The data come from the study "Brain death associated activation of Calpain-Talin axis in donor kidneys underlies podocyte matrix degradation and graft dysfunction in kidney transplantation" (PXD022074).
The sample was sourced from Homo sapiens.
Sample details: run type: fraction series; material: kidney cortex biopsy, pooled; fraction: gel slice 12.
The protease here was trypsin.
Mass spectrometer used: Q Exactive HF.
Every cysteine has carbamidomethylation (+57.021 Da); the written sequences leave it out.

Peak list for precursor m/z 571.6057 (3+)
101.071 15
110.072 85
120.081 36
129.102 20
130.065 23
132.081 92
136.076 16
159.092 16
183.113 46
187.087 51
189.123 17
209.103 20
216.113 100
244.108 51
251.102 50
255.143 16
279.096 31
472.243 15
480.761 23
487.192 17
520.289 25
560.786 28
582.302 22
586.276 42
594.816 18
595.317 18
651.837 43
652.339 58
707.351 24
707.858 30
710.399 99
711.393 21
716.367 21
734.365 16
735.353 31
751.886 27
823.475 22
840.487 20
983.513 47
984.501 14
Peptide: GWDYAHCLPYFRK [0.90]
PTMs: only the fixed ones
Formula: C81H109N21O19S
Calculated mass: 1711.7929 Da
Mass error: +1.4 ppm
Share of listed intensity explained: 42%
Bonds covered: 5 of 12
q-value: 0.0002
Protein: Choline dehydrogenase, mitochondrial (CHDH, Q8NE62)
Position in protein: 157-169
Protein's organism: Homo sapiens
Observed mass: 1711.795 Da
Order taken from the database: G1-W2, D3-A5, P9-K13
Explained peaks: immonium H at 110.072, immonium F at 120.081, y1-H2O at 129.102, immonium Y at 136.076, immonium W at 159.092, a2 at 216.113, b2 at 244.108, internal-DYAH at 487.192, y8^2 at 560.786, y5 at 710.399, y11^2 at 735.353, y6 at 823.475, y7 at 983.513